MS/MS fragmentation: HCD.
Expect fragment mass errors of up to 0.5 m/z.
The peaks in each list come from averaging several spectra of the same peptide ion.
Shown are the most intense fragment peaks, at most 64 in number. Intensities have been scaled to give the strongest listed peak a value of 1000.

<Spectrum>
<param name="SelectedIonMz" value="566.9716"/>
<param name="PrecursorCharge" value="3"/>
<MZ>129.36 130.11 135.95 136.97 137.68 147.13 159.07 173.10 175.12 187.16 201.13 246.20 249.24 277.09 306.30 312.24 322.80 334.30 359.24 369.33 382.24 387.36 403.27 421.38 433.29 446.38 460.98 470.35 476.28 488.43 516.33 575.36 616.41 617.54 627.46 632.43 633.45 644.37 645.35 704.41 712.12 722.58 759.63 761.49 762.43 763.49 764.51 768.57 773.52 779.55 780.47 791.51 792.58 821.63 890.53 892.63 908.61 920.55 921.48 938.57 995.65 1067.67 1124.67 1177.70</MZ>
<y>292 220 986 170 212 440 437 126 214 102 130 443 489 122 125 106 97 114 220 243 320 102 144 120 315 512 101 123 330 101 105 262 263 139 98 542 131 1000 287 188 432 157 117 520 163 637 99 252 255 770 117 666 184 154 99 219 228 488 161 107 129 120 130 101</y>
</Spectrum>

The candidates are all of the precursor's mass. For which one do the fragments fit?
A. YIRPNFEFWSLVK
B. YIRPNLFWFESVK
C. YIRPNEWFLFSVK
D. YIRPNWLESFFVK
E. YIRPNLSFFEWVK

Chosen: A (YIRPNFEFWSLVK). Matched b and y ions stand at 18 for A, 9 for B, 11 for C, 10 for D and 9 for E.

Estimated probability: 99%
Marked peaks: 147.13 (y1); 246.20 (y2); 359.24 (y3); 446.38 (y4); 632.43 (y5); 779.55 (y6); 908.61 (y7); 712.12 (y11^2); 277.09 (b2); 433.29 (b3); 644.37 (b5); 322.80 (b5^2); 791.51 (b6); 920.55 (b7); 460.98 (b7^2); 1067.67 (b8); 130.11 (y1-NH3); 890.53 (y7-H2O); 759.63 (y12-H2O^2); 773.52 (b6-H2O); 387.36 (b6-H2O^2); 249.24 (a2); 616.41 (a5); 627.46 (b9^2 or b5-NH3); 159.07 (imm. W); 633.45 (y5+i); 645.35 (b5+i); 780.47 (y6+i); 792.58 (b6+i); 921.48 (b7+i)